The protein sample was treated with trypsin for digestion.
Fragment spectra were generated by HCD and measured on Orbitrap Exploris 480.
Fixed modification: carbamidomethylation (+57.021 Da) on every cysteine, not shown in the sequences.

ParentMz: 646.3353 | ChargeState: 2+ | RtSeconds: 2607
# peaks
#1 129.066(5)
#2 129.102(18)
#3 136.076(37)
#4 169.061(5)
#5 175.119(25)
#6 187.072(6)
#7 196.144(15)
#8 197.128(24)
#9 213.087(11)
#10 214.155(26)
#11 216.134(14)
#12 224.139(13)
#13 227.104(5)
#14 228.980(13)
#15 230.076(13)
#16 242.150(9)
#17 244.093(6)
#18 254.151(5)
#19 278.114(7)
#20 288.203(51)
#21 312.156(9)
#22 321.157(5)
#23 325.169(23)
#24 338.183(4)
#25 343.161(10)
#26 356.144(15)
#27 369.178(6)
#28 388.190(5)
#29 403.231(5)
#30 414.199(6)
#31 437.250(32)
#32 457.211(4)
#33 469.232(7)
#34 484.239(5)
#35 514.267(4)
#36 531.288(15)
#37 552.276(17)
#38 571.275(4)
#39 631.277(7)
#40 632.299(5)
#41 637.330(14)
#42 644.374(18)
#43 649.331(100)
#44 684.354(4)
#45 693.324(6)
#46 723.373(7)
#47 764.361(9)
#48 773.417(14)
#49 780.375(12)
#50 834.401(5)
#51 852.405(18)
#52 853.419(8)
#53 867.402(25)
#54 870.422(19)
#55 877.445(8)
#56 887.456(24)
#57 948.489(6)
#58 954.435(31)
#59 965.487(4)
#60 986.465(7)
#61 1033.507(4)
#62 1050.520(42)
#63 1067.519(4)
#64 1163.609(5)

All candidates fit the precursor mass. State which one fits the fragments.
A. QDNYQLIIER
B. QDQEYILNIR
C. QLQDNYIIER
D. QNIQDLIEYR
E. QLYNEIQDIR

The answer is E. Series b and y, matched ions: 3 for A, 4 for B, 4 for C, 3 for D and 10 for E.

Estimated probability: 0.99
Peak assignments: 175.119 [y1], 288.203 [y2], 403.231 [y3], 531.288 [y4], 644.374 [y5], 773.417 [y6], 887.456 [y7], 1050.520 [y8], 1163.609 [y9], 242.150 [b2], 514.267 [y4-NH3], 870.422 [y7-NH3], 1033.507 [y8-NH3], 224.139 [b2-H2O], 388.190 [b3-NH3], 631.277 [b5-NH3], 986.465 [b8-H2O], 214.155 [a2], 637.330 [parent-H2O++], 136.076 [imm Y]
Probably co-isolated: EGISKPEEISSMPDVYR, charge 3, m/z 646.32; its peaks: 187.072 [b2], 338.183 [y2], 437.250 [y3], 552.276 [y4], 649.331 [y5], 780.375 [y6], 867.402 [y7], 954.435 [y8], 1067.519 [y9]